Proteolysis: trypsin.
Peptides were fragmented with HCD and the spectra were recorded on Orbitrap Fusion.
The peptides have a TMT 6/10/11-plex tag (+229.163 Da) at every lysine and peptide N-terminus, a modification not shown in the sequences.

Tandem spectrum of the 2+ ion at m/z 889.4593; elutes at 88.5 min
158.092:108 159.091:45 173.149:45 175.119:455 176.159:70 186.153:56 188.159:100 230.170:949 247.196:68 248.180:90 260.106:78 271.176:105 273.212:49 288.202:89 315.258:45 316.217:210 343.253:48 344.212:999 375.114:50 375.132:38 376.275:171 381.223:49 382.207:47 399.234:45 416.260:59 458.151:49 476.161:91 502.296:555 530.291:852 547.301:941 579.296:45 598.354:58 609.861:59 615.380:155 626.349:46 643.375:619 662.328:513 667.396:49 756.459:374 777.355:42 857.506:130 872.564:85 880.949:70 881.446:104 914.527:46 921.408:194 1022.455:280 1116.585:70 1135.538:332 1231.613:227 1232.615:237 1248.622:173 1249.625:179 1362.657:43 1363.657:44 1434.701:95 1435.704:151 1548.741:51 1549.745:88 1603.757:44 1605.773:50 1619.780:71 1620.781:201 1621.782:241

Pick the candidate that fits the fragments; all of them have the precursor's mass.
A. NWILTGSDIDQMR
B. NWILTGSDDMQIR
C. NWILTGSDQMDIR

B. b and y ions matched in the spectrum: 15 for A, 20 for B and 16 for C.

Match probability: 99%
Peak identities: y1 (175.119) | y2 (288.202) | y3 (416.260) | y4 (547.301) | y5 (662.328) | y6 (777.355) | y8 (921.408) | y9 (1022.455) | y10 (1135.538) | y11 (1248.622) | y12 (1434.701) | b1 (344.212) | b2 (530.291) | b3 (643.375) | b4 (756.459) | b5 (857.506) | b6 (914.527) | b8 (1116.585) | b9 (1231.613) | b10 (1362.657) | y1-NH3 (158.092) | y2-NH3 (271.176) | y3-NH3 (399.234) | b3-NH3 (626.349) | a1 (316.217) | a2 (502.296) | a3 (615.380) | prec-NH3²⁺ (880.949) | MQ internal (260.106) | GSDD internal (375.114) | DMQ internal (375.132) | immonium W (159.091) | tag ion (230.170) | prec-NH3²⁺ isotope (881.446) | b9 isotope (1232.615) | y11 isotope (1249.625) | b10 isotope (1363.657) | y12 isotope (1435.704)